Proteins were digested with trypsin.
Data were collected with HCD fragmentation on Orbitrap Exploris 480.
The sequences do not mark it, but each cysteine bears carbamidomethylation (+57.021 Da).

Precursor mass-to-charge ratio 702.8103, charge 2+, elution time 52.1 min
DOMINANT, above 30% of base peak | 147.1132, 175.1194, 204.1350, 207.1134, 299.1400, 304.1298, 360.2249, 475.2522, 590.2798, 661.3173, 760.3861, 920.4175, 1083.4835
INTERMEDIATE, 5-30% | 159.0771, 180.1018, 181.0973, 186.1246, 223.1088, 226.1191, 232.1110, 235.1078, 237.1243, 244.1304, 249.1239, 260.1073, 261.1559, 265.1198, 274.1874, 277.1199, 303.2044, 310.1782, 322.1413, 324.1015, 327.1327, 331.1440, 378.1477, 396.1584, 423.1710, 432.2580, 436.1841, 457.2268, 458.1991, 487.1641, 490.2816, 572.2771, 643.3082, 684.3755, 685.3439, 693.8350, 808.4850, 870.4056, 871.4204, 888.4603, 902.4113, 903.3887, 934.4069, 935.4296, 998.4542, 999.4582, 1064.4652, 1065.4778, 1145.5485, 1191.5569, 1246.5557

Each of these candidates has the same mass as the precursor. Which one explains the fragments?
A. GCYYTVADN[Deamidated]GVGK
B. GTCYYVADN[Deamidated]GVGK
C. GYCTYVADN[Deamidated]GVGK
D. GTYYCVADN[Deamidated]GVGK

Final answer: D, GTYYCVADN[Deamidated]GVGK.

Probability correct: 99%
Peak labels: 147.1132 (y1); 159.0771 (b2); 186.1246 (y2-H2O); 204.1350 (y2); 232.1110 (internal-CV-CO); 237.1243 (internal-TY-CO); 260.1073 (internal-CV); 265.1198 (internal-TY); 299.1400 (internal-YY-CO); 303.2044 (y3); 304.1298 (b3-H2O); 322.1413 (b3); 324.1015 (internal-YC); 327.1327 (internal-YY); 331.1440 (internal-CVA); 360.2249 (y4); 423.1710 (internal-YCV); 475.2522 (y5); 487.1641 (internal-YYC); 590.2798 (y6); 643.3082 (y7-H2O); 661.3173 (y7); 760.3861 (y8); 902.4113 (y9-H2O); 903.3887 (y9-NH3); 920.4175 (y9); 1065.4778 (y10-H2O); 1083.4835 (y10); 1246.5557 (y11)